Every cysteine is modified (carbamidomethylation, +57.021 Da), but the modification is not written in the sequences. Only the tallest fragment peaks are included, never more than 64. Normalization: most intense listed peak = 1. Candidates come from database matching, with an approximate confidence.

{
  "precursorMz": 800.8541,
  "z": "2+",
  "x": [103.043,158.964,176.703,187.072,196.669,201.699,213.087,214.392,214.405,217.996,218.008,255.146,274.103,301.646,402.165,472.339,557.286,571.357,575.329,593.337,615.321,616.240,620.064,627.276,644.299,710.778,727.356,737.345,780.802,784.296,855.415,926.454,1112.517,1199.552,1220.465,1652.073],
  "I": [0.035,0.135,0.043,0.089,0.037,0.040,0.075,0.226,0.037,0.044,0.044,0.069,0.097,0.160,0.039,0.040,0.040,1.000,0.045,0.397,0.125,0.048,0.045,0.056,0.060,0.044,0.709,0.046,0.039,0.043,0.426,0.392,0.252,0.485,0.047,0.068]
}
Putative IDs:
  GESGASGEAGAPGPM[Oxidation]GPR: moderate, 65%
  GESGASGEAGAP[Oxidation]GPMGPR: very weak, 25%
Too few site-determining ions to place the modification firmly.
Observed mass: 1599.694 Da
Ions assigned, taking the likeliest candidate:
ion	m/z
b2	187.072
y2-NH3	255.146
b3	274.103
b5	402.165
y7	727.356
y9	855.415
y10	926.454
y12	1112.517
y13	1199.552

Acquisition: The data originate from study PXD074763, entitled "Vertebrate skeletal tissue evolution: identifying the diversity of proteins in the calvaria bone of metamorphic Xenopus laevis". Sample organism: Xenopus laevis. Stage NF60 calvaria cleaned with collagenase/trypsin and dried, chondroitinase-treated, then extracted sequentially with 4 M guanidine (E1) and 0.5 M EDTA (E2). SP3 cleanup and trypsin digestion, reversed-phase nanoLC on UltiMate 3000 with Q Exactive HF-X, HCD. Experimental condition: material: calvaria bone (frontoparietal); time: stage NF60 (metamorphic tadpole). Cleaved with trypsin. Instrument of acquisition: Q Exactive HF-X. Where isotope peaks gave a fragment's charge, it was converted to its singly charged m/z.